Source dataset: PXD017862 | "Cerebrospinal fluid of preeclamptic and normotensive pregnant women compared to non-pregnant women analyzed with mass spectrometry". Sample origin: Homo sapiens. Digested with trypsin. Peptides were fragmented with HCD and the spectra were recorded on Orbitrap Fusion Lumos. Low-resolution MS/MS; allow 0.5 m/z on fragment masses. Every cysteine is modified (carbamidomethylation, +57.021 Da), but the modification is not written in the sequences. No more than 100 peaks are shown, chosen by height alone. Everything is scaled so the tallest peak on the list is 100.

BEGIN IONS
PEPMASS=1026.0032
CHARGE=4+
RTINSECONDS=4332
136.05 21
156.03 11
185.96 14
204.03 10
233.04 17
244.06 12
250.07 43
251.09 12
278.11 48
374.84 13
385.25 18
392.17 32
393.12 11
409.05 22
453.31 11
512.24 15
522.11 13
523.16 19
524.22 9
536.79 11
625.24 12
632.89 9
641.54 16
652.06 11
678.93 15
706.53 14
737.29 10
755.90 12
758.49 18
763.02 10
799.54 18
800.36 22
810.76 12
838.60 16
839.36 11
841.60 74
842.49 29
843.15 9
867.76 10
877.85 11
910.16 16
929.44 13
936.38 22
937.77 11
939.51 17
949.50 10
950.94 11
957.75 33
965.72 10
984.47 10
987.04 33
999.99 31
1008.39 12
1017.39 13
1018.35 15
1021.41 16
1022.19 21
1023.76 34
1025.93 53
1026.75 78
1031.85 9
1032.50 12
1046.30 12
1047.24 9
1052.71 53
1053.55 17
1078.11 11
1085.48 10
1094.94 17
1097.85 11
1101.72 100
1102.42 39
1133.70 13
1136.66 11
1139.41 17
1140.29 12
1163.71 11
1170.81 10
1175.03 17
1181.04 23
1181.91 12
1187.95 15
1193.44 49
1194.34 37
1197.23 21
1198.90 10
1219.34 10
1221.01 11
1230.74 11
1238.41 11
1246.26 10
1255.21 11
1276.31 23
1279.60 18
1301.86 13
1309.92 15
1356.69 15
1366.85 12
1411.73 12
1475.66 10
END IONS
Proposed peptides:
- NYNMYIFPVHWQFGQLDQHPIDGYLSHTELAPLR via the M+1 peak: low
- NYNMYIFPVHWQFGQLDQ(deam)HPIDGYLSHTELAPLR: very low
- NYNMYIFPVHWQFGQ(deam)LDQHPIDGYLSHTELAPLR: very low
Source protein: SPARC (SPARC, P09486)
Annotation (first sequence): y(3)+ 385.25, y(7)+ 799.54, y(8)+ 936.38, y(9)++ 512.24, y(10)+ 1136.66, y(12)+ 1356.69, y(12)++ 678.93, y(15)++ 841.60, y(16)++ 910.16, y(18)++ 1031.85, y(25)+++ 987.04, y(30)+++ 1193.44, b(2)+ 278.11, b(3)+ 392.17, b(4)+ 523.16, b(10)+ 1279.60, a(2)+ 250.07, parent-H2O++++ 1021.41, Y immonium 136.05, b(3)+ isotope 393.12